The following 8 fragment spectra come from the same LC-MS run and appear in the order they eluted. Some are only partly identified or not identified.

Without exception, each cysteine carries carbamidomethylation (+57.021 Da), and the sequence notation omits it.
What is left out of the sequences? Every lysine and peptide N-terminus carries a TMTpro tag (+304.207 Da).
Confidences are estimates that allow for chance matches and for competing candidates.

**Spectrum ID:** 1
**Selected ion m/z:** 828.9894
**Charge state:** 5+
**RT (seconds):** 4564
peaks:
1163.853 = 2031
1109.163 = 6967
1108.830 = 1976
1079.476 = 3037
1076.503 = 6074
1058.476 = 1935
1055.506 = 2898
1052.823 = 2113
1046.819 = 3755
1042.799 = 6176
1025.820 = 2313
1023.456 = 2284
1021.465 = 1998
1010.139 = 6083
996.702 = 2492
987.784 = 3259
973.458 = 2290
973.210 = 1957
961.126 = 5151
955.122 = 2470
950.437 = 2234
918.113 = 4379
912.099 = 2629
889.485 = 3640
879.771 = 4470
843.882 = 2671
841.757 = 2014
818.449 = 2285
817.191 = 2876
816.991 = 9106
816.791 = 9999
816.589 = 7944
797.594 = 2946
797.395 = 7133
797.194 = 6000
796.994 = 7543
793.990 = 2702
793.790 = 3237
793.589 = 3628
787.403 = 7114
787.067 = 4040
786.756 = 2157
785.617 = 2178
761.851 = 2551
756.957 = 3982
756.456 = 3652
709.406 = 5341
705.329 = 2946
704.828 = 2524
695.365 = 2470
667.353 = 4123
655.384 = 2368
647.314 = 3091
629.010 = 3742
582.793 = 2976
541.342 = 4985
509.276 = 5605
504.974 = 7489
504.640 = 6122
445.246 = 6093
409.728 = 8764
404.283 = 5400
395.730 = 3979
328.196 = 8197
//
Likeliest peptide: no peptide assigned

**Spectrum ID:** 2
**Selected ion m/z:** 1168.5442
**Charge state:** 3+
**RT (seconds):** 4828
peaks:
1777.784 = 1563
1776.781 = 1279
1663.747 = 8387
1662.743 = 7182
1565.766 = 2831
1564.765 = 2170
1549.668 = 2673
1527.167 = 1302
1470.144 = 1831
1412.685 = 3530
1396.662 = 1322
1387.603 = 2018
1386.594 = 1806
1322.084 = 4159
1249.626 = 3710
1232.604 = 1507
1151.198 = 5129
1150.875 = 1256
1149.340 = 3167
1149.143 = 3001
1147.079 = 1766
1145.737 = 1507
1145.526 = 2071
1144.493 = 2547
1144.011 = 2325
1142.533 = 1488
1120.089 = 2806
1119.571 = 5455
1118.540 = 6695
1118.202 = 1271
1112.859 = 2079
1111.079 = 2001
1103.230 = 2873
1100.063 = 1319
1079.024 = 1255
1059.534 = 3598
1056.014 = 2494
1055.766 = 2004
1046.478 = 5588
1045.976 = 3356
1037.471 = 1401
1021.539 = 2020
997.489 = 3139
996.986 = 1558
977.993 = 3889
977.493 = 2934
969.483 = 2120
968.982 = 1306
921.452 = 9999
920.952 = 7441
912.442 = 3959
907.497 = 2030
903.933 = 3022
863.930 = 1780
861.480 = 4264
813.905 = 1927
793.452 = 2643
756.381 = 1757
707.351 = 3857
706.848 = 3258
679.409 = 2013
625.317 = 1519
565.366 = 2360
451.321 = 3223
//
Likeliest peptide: TNNNIS(+79.97)ENDYINTNVYNNNNNNNK as its M+1 isotope
Estimated confidence: 0.95
Close rivals: none
PTMs: phosphorylation on S6 | Matched intensity: 56% | Source protein: Bromodomain protein, putative (PF3D7_1234100, Q8I581)
Annotated peaks:
451.321	y1+ +K
565.366	y2+ +N
679.409	y3+ +N
793.452	y4+ +N
907.497	y5+ +N
1021.539	y6+ +N
1249.626	y8+ +NN
625.317	y8++
1412.685	y9+ +Y
706.848	y9++
756.381	y10++ +V
863.930	y12++ +TN
920.952	y13++ +N
977.493	y14++ +I
861.480	b5+
1386.594	b9+
1549.668	b10+ +Y
1662.743	b11+ +I
1776.781	b12+ +N
1232.604	y8-NH3+
912.442	y13-NH3++
968.982	y14-NH3++
1059.534	b7-H3PO4+
1564.765	b11-H3PO4+
707.351	y9++ isotope
921.452	y13++ isotope
969.483	y14-NH3++ isotope
977.993	y14++ isotope
1387.603	b9+ isotope
1565.766	b11-H3PO4+ isotope
1663.747	b11+ isotope
1777.784	b12+ isotope

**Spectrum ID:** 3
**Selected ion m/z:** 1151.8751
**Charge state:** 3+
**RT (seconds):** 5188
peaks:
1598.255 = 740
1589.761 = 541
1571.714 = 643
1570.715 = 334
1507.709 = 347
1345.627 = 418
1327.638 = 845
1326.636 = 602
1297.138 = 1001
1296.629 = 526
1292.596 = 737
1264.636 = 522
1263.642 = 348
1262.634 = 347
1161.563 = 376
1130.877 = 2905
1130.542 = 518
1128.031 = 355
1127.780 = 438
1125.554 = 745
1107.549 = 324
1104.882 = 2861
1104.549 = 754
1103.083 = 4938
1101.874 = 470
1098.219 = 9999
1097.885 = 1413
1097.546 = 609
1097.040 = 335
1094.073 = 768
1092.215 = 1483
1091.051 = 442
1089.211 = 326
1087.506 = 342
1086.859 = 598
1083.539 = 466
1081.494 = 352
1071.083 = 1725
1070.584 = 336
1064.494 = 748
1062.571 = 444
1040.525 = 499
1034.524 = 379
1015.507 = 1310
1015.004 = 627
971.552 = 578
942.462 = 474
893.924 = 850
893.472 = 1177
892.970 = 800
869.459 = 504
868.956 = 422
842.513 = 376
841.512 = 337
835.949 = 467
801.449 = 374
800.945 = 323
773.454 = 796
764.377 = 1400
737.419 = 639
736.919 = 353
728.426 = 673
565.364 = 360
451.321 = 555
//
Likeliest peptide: NETDYIKQ(+0.98)S(+79.97)DEDYEM(+15.99)NPSITSLR
Estimated confidence: 0.50
Close rivals: NETDYIKQS(+79.97)DEDYEM(+15.99)NPSITSLR as its M+1 isotope, probability 0.35
Source protein: Guanylate cyclase alpha (GCalpha, Q8IHY1)
Annotated peaks for the leading candidate:
773.454	y7+
1034.524	y9+ +M(+15.99)N
1326.636	y11+ +YE
1570.715	y13+ +ED
1345.627	y19++
764.377	b4+
1040.525	b6+ +YI
736.919	b7++ +K
801.449	b8++ +Q(+0.98)
942.462	b10++ +S(+79.97)D
1064.494	b12++ +ED
1296.629	y19-H3PO4++
835.949	b9-H3PO4++
893.472	b10-H3PO4++
1015.507	b12-H3PO4++
1097.040	b13-H3PO4++
1161.563	b14-H3PO4++
1130.542	parent-CH4SO+++
1097.546	b13-H3PO4++ isotope
1297.138	y19-H3PO4++ isotope
1327.638	y11+ isotope

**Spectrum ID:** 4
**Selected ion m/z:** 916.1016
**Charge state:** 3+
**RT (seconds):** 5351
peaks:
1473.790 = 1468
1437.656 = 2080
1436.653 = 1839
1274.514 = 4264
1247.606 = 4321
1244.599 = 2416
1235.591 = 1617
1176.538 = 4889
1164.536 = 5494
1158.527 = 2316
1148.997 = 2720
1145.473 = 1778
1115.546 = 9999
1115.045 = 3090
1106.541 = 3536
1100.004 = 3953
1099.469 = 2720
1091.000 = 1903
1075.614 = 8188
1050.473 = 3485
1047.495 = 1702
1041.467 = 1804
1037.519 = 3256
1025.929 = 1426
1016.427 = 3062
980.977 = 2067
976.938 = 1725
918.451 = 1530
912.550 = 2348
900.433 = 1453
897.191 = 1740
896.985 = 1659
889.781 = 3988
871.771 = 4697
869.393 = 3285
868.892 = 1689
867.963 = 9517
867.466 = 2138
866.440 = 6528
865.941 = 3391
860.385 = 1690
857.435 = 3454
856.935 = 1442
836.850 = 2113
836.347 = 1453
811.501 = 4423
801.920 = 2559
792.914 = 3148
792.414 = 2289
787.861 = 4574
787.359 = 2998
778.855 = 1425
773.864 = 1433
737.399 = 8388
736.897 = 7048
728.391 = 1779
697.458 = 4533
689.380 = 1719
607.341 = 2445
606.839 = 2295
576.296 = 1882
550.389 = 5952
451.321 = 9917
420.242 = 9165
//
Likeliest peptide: N(+0.98)S(+79.97)SINDEEPYHYTNFVK
Estimated confidence: 0.90
Close rivals: none
PTMs: deamidation on N1 and phosphorylation on S2 | Precursor mass error: +0.3 ppm | Matched intensity: 58% | Source protein: Uncharacterized protein (PF3D7_0822900, Q8IB63)
Annotated peaks:
451.321	y1+ +K
550.389	y2+ +V
697.458	y3+ +F
811.501	y4+ +N
912.550	y5+ +T
1075.614	y6+ +Y
606.839	y7++ +H
736.897	y9++ +PY
865.941	y11++ +EE
420.242	b1+ +N(+0.98)
787.359	b4+ +S(+79.97)SI
1016.427	b6+ +ND
1145.473	b7+ +E
1274.514	b8+ +E
836.347	b11++ +PYH
728.391	y9-NH3++
792.414	y10-H2O++
856.935	y11-H2O++
857.435	y11-NH3++
1115.045	y16-H3PO4++
576.296	b3-H3PO4+
689.380	b4-H3PO4+
918.451	b6-H3PO4+
1047.495	b7-H3PO4+
1176.538	b8-H3PO4+
1436.653	b10-H3PO4+
868.892	b12-H3PO4++
607.341	y7++ isotope
737.399	y9++ isotope
792.914	y10-H2O++ isotope
836.850	b11++ isotope
866.440	y11++ isotope
869.393	b12-H3PO4++ isotope
1437.656	b10-H3PO4+ isotope

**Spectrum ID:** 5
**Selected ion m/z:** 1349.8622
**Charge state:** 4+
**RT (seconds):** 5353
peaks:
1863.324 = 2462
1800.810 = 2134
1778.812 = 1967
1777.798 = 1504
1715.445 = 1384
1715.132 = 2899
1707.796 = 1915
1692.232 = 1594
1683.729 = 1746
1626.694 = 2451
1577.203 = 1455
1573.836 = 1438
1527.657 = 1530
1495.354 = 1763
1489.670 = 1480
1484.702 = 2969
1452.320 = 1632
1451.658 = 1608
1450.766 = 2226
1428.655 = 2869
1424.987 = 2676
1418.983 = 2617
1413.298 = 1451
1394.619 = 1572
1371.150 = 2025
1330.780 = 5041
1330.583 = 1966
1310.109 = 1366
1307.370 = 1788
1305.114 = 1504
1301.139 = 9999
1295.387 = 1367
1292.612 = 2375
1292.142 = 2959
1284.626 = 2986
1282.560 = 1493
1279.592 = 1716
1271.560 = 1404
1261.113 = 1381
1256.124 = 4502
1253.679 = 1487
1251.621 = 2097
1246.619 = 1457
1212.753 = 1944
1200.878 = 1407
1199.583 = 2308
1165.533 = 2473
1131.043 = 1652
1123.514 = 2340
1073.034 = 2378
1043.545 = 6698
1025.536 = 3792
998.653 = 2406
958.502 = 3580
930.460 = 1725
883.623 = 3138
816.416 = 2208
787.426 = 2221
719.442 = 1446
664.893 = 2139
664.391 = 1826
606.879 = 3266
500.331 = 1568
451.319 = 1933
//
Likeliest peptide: SATHDNIPIQS(+79.97)NDQEN(+0.98)YDIDDDIHDNDINDMDDVDDKK as its M+1 isotope
Estimated confidence: 0.35
Close rivals: SATHDNIPIQS(+79.97)N(+0.98)DQENYDIDDDIHDNDINDMDDVDDKK as its M+1 isotope, probability 0.30; SATHDNIPIQS(+79.97)NDQ(+0.98)ENYDIDDDIHDNDINDMDDVDDKK as its M+1 isotope, probability 0.10; SATHDNIPIQS(+79.97)NDQENYDIDDDIHDNDINDMDDVDDKK as its M+2 isotope, probability 0.05
Annotated peaks for the leading candidate:
451.319	y1+ +K
883.623	y2+ +K
998.653	y3+ +D
1212.753	y5+ +VD
606.879	y5++
664.391	y6++ +D
1573.836	y8+ +MD
787.426	y8++
958.502	y11++ +IND
1073.034	y13++ +ND
1484.702	y20++
816.416	b5+
930.460	b6+ +N
1043.545	b7+ +I
1253.679	b9+ +PI
1777.798	b13+
1246.619	y16-H2O++
1800.810	y25-H2O++
1025.536	b7-H2O+
1450.766	b11-H3PO4+
1165.533	b18-H3PO4++
1279.592	b20-H3PO4++
1394.619	b22-H3PO4++
1577.203	b25-H3PO4++
664.893	y6++ isotope
1778.812	b13+ isotope

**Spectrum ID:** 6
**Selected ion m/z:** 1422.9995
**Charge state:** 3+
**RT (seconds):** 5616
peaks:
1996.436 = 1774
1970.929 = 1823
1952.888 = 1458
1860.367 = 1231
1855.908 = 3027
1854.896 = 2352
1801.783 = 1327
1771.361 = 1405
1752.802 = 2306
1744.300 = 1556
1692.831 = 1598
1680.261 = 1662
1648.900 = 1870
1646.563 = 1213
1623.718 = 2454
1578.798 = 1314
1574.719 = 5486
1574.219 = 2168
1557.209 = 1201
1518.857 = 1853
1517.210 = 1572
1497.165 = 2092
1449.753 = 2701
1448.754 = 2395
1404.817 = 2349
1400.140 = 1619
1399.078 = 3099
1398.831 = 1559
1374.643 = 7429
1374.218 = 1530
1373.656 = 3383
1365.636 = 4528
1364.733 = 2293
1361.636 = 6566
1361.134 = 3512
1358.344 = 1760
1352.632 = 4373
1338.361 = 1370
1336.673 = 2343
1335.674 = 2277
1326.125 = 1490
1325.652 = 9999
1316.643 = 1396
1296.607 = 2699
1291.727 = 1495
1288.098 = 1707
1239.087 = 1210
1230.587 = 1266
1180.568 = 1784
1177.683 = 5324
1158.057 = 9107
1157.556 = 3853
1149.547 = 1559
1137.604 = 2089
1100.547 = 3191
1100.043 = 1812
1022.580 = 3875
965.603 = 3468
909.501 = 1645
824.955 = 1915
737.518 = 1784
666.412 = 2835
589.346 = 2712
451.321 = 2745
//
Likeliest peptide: KNNPDNINECNNYDYN(+0.98)EIS(+79.97)EDLNESQK
Estimated confidence: 0.70
Close rivals: KNNPDNINECNNYDYNEIS(+79.97)EDLNESQK as its M+1 isotope, probability 0.15
Source protein: Uncharacterized protein (PF3D7_0530300, C0H4G8)
Annotated peaks for the leading candidate:
451.321	y1+ +K
666.412	y3+ +SQ
909.501	y5+ +NE
1022.580	y6+ +L
1137.604	y7+ +D
737.518	b1+ +K
965.603	b3+ +NN
1177.683	b5+ +PD
589.346	b5++
1291.727	b6+ +N
1404.817	b7+ +I
1518.857	b8+ +N
1100.043	b13++
1157.556	b14++ +D
1239.087	b15++ +Y
1296.607	b16++ +N(+0.98)
1361.134	b17++ +E
1335.674	y9-H3PO4+
1448.754	y10-H3PO4+
1692.831	y12-H3PO4+
1970.929	y14-H3PO4+
1288.098	b16-NH3++
1574.219	b21-H3PO4++
1100.547	b13++ isotope
1158.057	b14++ isotope
1336.673	y9-H3PO4+ isotope
1361.636	b17++ isotope
1449.753	y10-H3PO4+ isotope
1574.719	b21-H3PO4++ isotope

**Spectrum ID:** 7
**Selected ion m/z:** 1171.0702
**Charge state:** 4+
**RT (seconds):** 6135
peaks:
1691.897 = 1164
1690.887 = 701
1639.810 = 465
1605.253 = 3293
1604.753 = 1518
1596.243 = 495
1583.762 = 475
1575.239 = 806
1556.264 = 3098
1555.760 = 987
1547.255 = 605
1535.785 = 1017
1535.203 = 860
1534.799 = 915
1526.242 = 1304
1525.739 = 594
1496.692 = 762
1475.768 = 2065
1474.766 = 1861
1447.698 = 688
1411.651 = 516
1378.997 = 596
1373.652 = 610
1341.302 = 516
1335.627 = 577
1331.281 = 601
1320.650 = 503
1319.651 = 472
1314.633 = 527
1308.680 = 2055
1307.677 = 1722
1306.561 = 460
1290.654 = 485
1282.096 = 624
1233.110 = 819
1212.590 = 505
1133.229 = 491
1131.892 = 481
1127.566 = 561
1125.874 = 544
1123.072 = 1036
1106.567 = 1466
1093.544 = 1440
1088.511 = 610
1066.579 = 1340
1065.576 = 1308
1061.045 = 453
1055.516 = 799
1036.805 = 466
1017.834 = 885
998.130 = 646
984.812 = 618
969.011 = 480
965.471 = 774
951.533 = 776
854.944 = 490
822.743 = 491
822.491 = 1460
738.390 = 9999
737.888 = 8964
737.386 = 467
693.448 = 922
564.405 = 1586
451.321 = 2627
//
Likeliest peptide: KESNYEDPHLNACLSDS(+79.97)NIDGVNINQNEEELK
Estimated confidence: 0.45
Close rivals: KESNYEDPHLNACLS(+79.97)DSNIDGVNINQNEEELK, probability 0.45
Source protein: Uncharacterized protein (PF3D7_0822900, Q8IB63)
Annotated peaks for the leading candidate:
451.321	y1+ +K
564.405	y2+ +L
693.448	y3+ +E
822.491	y4+ +E
951.533	y5+ +E
1065.576	y6+ +N
1307.677	y8+ +NQ
1534.799	y10+ +NI
1690.887	y12+ +GV
1474.766	b7+
737.888	b7++
854.944	b9++ +PH
1290.654	y8-NH3+
1233.110	b16-NH3++
738.390	b7++ isotope
1066.579	y6+ isotope
1308.680	y8+ isotope
1475.768	b7+ isotope
1691.897	y12+ isotope

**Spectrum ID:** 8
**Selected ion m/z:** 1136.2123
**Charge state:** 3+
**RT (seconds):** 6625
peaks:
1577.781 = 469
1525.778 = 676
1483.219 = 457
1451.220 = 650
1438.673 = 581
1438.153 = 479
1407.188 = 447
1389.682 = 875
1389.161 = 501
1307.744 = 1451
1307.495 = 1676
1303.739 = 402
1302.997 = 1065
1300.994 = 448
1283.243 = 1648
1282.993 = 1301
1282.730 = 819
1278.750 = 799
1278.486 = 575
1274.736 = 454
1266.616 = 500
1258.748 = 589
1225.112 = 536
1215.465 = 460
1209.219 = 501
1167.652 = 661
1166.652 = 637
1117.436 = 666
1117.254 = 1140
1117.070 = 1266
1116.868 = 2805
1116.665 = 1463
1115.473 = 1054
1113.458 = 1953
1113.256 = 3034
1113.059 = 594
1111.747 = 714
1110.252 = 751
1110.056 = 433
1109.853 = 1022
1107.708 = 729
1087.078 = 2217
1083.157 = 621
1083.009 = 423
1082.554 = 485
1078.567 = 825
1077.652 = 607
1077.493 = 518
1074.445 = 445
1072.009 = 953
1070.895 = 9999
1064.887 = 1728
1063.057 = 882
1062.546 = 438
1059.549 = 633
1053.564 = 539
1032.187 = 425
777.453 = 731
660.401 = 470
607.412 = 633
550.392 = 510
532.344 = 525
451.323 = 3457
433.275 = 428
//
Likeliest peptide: QVPKEES(+79.97)ENS(+79.97)NNDIFEYYK as its M+1 isotope
Estimated confidence: 0.45
Close rivals: QVPKEES(+79.97)ENS(+79.97)N(+0.98)NDIFEYYK, probability 0.15; QVPKEES(+79.97)EN(+0.98)S(+79.97)NNDIFEYYK, probability 0.10; QVPKEES(+79.97)ENS(+79.97)NN(+0.98)DIFEYYK, probability 0.10
Source protein: Plasmodium RESA N-terminal domain-containing protein (PF3D7_0402100, Q8I205)
Annotated peaks for the leading candidate:
451.323	y1+ +K
777.453	y3+ +YY
1053.564	y5+ +FE
1166.652	y6+ +I
433.275	b1+ +Q
532.344	b2+ +V
660.401	b6++
1167.652	y6+ isotope

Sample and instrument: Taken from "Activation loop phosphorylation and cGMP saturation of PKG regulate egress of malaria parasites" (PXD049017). The sample was taken from Plasmodium falciparum 3D7. Recorded for this sample: strain: 3D7; material: schizonts; treatment: compound 2 for 2 h then washout for 15 min; extract: phosphopeptides (SMOAC TiO2 and Fe-NTA), high pH reversed-phase fraction; tmt mix: PKG-GFP control, pkg T695A and pkg T695E lines (rapamycin treated), 3 biological x 2 technical replicates; fraction: 4. Digestion of the proteins employed trypsin. Recorded with CID fragmentation (instrument: Orbitrap Eclipse).